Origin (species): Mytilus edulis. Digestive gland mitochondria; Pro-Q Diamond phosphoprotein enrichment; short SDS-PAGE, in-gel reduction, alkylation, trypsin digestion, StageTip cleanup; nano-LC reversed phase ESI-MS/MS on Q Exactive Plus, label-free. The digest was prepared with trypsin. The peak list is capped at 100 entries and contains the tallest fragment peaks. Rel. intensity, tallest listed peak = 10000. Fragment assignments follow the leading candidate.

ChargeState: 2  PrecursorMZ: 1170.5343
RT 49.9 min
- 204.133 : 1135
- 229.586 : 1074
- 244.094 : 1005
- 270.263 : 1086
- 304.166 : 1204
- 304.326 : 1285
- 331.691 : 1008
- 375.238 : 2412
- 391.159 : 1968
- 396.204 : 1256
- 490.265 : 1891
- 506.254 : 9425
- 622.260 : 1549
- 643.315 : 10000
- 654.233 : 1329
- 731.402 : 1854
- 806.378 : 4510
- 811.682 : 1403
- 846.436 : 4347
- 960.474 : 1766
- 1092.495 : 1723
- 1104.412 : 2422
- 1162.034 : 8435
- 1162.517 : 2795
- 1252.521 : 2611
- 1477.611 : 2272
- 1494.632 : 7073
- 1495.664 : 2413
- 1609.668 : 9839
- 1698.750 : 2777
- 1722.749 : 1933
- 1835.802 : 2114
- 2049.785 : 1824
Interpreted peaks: 204.133: y2 | 506.254: y5 | 643.315: y6 | 806.378: y7 | 1092.495: y10 | 1252.521: y11 | 1494.632: y13 | 1609.668: y14 | 1722.749: y15 | 375.238: b3 | 490.265: b4 | 731.402: b6 | 846.436: b7 | 960.474: b8 | 1477.611: y13-NH3 | 1162.034: parent-NH3^2 | 244.094: DQ internal | 391.159: FDQ internal
Sequences that fit: {"VKFDQIDNQC[Carbamidomethyl]TNAYHSQSGK": 0.99}
Chemical formula: C98H150N30O35S | Precursor error: -2.6 ppm | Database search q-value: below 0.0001 | Measured neutral mass: 2339.054 Da